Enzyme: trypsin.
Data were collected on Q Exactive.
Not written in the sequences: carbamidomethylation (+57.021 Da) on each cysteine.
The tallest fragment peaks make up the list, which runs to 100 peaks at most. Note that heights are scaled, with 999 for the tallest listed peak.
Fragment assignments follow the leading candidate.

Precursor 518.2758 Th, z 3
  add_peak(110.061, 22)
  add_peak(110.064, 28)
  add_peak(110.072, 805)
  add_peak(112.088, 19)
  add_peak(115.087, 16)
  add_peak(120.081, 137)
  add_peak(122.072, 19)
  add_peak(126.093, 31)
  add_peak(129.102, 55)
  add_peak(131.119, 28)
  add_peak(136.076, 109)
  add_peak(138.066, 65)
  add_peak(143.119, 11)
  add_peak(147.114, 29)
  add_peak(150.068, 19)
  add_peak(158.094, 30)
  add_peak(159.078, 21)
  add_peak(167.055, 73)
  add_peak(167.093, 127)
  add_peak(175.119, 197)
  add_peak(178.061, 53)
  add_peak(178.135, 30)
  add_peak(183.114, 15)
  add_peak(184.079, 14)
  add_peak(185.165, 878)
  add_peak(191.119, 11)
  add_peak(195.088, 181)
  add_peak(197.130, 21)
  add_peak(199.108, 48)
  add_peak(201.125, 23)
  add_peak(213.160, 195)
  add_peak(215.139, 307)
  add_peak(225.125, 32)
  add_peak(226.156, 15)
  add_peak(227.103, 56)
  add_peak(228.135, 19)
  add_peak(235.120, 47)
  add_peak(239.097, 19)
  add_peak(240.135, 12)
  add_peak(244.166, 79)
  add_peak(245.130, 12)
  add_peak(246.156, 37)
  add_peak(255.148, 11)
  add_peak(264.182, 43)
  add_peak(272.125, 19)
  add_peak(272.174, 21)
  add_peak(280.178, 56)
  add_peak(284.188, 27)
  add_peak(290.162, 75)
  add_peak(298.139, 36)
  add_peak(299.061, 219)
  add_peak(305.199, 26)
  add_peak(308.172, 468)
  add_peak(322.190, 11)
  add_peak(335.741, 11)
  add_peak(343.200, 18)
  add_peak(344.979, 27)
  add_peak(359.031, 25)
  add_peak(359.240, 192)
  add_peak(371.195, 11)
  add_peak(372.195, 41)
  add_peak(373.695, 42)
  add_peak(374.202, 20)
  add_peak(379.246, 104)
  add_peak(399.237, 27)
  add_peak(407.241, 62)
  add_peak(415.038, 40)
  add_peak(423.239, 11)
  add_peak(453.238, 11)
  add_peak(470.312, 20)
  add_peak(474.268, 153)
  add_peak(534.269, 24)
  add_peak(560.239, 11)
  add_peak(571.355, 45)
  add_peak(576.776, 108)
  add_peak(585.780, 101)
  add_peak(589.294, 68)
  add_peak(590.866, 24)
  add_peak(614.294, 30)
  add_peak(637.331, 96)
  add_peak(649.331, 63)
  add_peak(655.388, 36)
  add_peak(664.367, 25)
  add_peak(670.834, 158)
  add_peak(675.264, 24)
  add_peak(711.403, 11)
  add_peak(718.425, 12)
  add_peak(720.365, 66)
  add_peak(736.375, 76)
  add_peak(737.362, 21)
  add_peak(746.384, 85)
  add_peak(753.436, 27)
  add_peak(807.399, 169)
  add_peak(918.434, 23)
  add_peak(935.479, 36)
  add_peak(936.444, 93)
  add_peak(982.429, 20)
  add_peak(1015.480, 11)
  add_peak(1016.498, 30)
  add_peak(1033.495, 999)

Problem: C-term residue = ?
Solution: Arginine, R.

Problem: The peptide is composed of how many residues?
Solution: Number of residues: 14.

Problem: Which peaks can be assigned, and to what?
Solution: 175.119 y1 +R, 246.156 y2 +A, 359.240 y3 +I, 474.268 y4 +D, 589.294 y5 +D, 807.399 y7 +AF, 936.444 y8 +E, 1033.495 y9 +P, 585.780 y10^2+ +H, 614.294 y11^2+ +G, 670.834 y12^2+ +L, 720.365 y13^2+ +V, 213.160 b2 +LV, 158.094 y1-NH3, 918.434 y8-H2O, 1015.480 y9-H2O, 576.776 y10-H2O^2+, 185.165 a2, 167.093 internal-GH-CO, 195.088 internal-GH, 199.108 internal-PE-CO, 227.103 internal-PE, 235.120 internal-HP, 298.139 internal-PEA, 308.172 internal-LGH, 407.241 internal-VLGH, 560.239 internal-PEAFD, 675.264 internal-PEAFDD, 110.072 H immonium, 112.088 R-NH3 immonium, 120.081 F immonium

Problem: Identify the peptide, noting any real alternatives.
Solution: {"LVLGHPEAFDDIAR": "high, 99%"}

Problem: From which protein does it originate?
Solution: Succinate dehydrogenase cytochrome b558 subunit (sdhC, Q1DDE1), residues 130 to 143.

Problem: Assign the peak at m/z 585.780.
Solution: m/z 585.780 represents y10^2+, namely the last 10 residues (HPEAFDDIAR), charge 2+.